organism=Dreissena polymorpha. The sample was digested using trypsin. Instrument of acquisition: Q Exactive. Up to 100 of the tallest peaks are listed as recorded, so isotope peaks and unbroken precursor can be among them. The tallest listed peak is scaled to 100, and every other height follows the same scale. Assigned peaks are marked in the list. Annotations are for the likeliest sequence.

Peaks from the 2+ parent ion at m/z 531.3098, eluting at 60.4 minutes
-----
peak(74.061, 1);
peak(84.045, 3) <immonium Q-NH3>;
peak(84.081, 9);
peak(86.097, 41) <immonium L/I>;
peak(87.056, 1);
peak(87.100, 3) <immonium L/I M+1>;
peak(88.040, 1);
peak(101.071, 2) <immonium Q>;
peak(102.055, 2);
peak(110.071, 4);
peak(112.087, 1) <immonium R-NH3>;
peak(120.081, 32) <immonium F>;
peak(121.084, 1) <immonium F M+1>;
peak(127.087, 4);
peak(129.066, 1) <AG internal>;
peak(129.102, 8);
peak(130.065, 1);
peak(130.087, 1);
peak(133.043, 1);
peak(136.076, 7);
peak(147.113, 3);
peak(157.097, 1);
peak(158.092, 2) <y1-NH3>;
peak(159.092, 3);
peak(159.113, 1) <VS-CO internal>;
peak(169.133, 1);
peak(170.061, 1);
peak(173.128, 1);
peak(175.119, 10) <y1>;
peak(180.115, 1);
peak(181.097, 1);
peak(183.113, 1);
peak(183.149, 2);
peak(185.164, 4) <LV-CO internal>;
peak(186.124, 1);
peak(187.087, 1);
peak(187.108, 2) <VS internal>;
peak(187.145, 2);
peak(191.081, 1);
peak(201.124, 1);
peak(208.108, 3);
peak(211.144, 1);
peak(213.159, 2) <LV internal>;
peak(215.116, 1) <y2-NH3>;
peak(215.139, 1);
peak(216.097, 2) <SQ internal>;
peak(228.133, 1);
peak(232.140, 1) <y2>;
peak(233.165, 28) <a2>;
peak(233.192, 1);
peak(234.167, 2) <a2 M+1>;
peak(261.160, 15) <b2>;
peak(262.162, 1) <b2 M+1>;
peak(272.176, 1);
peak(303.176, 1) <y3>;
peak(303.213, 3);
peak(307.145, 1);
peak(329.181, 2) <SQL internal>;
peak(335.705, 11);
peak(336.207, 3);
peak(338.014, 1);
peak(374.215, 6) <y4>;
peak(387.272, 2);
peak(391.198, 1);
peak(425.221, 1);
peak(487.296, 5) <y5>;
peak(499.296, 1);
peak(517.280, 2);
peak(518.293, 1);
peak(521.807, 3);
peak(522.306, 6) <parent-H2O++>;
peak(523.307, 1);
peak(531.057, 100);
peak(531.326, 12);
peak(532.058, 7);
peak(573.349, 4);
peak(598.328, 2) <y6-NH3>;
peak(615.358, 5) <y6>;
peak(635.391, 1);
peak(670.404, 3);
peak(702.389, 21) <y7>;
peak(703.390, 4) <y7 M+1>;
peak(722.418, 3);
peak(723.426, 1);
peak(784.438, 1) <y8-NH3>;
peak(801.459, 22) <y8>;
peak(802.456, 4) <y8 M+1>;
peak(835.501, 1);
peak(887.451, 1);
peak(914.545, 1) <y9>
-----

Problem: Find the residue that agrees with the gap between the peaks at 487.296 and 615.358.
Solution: gap=128.062; residue=glutamine (Q); residue mass=128.059

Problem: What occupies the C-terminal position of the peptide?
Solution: It is arginine (R).

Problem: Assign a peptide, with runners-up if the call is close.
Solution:
  FLVSQLAAGR (confidence 99%)

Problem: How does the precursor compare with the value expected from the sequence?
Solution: We calculate m/z 531.3087, so the error is +2.0 ppm.

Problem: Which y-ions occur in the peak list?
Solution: y1, y2, y3, y4, y5, y6, y7, y8 and y9.

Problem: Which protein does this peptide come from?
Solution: Annexin (DPMN_098065, A0A9D4R6A9), residues 161 to 170 (not unique: other genes encoding it, 1).

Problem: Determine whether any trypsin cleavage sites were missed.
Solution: Missed cleavages: none.